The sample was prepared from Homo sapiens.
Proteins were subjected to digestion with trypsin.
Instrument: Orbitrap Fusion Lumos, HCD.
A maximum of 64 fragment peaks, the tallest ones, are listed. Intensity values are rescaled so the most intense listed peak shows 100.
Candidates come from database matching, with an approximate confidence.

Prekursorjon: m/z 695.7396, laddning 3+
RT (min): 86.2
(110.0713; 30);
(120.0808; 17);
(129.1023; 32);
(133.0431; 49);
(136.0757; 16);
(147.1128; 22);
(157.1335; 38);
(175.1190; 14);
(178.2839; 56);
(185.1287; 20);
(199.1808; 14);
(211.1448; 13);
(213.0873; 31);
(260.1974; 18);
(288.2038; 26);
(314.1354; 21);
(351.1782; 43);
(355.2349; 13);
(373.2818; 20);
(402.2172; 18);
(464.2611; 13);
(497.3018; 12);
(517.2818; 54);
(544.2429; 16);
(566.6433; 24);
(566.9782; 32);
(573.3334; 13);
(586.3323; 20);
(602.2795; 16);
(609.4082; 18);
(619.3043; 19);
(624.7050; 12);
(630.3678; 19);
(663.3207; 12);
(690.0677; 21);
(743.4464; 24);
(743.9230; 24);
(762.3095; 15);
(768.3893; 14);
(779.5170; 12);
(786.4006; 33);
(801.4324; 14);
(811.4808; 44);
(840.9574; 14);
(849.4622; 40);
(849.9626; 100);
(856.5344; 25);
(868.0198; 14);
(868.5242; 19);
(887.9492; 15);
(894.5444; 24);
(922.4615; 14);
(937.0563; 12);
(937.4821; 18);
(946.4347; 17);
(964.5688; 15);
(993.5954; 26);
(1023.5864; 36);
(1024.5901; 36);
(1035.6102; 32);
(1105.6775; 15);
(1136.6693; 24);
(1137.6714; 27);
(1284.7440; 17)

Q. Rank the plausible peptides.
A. VNHIGPFLLTHLLLPC(cam)LK
Match confidence: 0.99
Also possible: n/a

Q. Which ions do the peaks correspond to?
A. y4 517.2818, imm. C(cam) 133.0431, y14++ 811.4808, b3 351.1782, y1-H2O 129.1023, imm. H 110.0713, y8 993.5954, y7 856.5344, y6 743.4464, y1 147.1128, parent-NH3+++ 690.0677, y15++ isotope 868.5242, y5 630.3678, y3-H2O 402.2172, y2 260.1974, imm. F 120.0808, y15++ 868.0198, b4 464.2611, y16+++ 624.7050, y8++ 497.3018